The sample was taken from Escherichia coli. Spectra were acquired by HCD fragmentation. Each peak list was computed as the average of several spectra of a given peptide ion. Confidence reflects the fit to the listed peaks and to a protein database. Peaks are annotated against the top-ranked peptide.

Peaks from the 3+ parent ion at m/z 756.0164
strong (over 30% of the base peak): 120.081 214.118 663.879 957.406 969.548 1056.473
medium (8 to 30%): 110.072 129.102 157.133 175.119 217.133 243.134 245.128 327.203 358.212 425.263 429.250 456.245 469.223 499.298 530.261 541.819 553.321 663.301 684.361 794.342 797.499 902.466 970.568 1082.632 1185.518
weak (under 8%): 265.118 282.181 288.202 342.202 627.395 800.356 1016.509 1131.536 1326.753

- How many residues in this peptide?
  Peptide length = 18 residues.

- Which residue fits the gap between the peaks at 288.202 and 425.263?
  Measured gap 137.061 versus residue mass 137.059: a match to histidine (H).

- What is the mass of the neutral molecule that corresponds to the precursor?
  2265.027 Da = 3 × (m/z − 1.00728).

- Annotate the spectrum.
    110.072 immonium H
  120.081 immonium F
  175.119 y1
  265.118 a2
  288.202 y2
  425.263 y3
  553.321 y4
  684.361 y5
  800.356 b6
  902.466 y7
  1016.509 y8
  1131.536 y9

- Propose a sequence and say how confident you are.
  EYEHLQSTFDNFAMQHIR (prob. 99%)